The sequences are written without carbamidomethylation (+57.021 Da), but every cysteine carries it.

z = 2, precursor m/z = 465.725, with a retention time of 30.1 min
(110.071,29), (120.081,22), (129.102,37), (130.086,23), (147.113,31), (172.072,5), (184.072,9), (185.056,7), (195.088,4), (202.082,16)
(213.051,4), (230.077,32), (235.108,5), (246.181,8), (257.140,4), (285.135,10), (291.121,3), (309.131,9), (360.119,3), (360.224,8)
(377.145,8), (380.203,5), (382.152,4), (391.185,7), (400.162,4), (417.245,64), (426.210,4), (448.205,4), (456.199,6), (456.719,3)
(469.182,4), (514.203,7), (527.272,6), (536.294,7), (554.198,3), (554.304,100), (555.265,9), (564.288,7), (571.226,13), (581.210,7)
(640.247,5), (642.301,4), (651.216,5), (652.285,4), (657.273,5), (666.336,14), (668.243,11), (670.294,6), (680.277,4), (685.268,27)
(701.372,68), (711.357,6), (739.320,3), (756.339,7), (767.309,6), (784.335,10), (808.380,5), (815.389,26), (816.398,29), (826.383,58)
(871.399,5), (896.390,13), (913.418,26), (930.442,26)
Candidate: NDFHGNVK
Confidence: 99%
Mods: none
Molecular formula: C40H59N13O13
Monoisotopic mass: 929.4355 Da
Intensity explained: 70%
Cleavage: one end was not made by the enzyme
Residues whose order the peaks leave open: none
Annotation:
147.11: y1
246.18: y2
360.22: y3
417.25: y4
554.30: y5
701.37: y6
816.40: y7
230.08: b2
377.15: b3
514.20: b4
571.23: b5
685.27: b6
784.34: b7
129.10: y1-H2O
130.09: y1-NH3
213.05: b2-NH3
360.12: b3-NH3
554.20: b5-NH3
668.24: b6-NH3
767.31: b7-NH3
202.08: a2
657.27: a6
756.34: a7
456.72: p-H2O²⁺
930.44: p
172.07: GN internal
195.09: HG internal
257.14: FH-CO internal
285.14: FH internal
309.13: HGN internal
400.16: DFH internal
456.20: FHGN internal
110.07: H immonium
120.08: F immonium

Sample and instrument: The peptides come from proteins digested with trypsin. The experiment used Orbitrap Exploris 480 as its mass spectrometer.